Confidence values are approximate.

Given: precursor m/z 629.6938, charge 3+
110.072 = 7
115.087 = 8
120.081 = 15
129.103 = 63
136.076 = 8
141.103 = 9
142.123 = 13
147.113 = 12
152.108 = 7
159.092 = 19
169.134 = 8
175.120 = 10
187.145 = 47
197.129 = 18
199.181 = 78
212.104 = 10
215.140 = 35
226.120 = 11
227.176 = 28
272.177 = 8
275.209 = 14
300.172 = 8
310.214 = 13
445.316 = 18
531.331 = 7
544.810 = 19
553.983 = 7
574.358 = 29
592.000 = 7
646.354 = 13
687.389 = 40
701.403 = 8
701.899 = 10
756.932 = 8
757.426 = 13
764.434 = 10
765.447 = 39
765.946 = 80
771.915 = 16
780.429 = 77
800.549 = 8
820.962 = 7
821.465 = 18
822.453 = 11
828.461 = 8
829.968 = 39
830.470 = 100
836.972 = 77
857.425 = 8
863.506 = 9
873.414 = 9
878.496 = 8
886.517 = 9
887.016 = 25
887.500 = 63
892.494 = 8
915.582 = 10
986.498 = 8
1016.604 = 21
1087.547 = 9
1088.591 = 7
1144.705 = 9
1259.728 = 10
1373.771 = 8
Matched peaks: 147.113 (y1 +K), 275.209 (y2 +K), 445.316 (y4 +GL), 574.358 (y5 +E), 1016.604 (y9), 1144.705 (y10 +K), 1259.728 (y11 +D), 1373.771 (y12 +N), 687.389 (y12++), 780.429 (y13++ +W), 836.972 (y14++ +L), 887.500 (y15++ +T), 592.000 (y15+++), 215.140 (b2 +LT), 1087.547 (b9), 129.103 (y1-H2O), 771.915 (y13-NH3++), 828.461 (y14-NH3++), 878.496 (y15-H2O++), 197.129 (b2-H2O), 310.214 (b3-H2O), 187.145 (a2), 199.181 (int LI-CO), 227.176 (int LI), 272.177 (int LW-CO), 300.172 (int LW), 159.092 (W immonium)
Proposed sequence: LTLWNDKTDLIEGLKK
Posterior probability: 99%
Chemical formula: C86H143N21O26; Monoisotopic mass: 1886.0513 Da; Mass error: +4.4 ppm; Matched intensity: 56%; Backbone bonds with an ion: 12 of 15; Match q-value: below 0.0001; From protein: Replication protein A (rpa, Q6LYF9); Organism: Methanococcus maripaludis; Measured neutral mass: 1886.060 Da; Residues the ladder does not order: T8-D9, G13-L14

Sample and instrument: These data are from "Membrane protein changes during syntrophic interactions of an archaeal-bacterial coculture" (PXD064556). Organisms in this study: Nitratidesulfovibrio vulgaris str. Hildenborough and Methanococcus maripaludis S2. Experimental condition: material: whole cells; medium: CCMA medium, anaerobic, 37 °C; time: stationary phase. Protease: trypsin. Spectra from Orbitrap Exploris 480, fragmentation method HCD.